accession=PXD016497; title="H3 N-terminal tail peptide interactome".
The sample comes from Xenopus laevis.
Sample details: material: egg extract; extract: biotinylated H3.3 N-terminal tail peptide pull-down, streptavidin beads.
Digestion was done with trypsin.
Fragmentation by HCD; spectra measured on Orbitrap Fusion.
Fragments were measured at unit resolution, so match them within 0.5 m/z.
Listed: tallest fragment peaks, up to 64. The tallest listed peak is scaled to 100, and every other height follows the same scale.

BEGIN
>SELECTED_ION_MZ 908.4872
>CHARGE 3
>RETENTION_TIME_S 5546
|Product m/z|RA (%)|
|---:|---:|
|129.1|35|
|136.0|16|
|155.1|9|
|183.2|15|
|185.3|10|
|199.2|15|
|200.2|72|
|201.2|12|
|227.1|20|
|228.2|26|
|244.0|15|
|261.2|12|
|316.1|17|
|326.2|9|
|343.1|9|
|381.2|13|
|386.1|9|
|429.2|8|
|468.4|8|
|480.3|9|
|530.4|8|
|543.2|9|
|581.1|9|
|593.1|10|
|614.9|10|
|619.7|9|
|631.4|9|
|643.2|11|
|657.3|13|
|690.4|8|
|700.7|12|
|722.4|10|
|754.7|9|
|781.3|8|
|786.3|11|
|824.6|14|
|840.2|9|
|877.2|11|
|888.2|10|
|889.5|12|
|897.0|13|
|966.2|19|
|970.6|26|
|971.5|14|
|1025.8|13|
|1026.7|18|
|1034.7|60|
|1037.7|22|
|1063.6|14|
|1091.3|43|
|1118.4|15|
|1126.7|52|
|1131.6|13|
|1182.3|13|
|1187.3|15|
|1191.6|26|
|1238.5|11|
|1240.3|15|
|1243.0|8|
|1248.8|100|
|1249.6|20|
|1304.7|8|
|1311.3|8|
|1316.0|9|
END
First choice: NLDEAIQFINDREKPLALYVFSK [99%]
Modified residues: none; Mass error: +2.5 ppm; Cleavages seen: 11 of 22; Organism: Xenopus laevis; Measured neutral mass: 2722.440 Da
Fragment ions:
  129.1 y1-H2O
  136.0 imm Y
  200.2 a2
  228.2 b2
  326.2 b3-NH3
  343.1 b3
  381.2 y3
  480.3 y4
  543.2 b5
  643.2 y5
  690.4 y17³⁺
  897.0 y15²⁺
  970.6 y16²⁺
  1034.7 y17²⁺
  1037.7 y9
  1091.3 y18²⁺
  1126.7 y19²⁺
  1191.6 y20²⁺
  1248.8 y21²⁺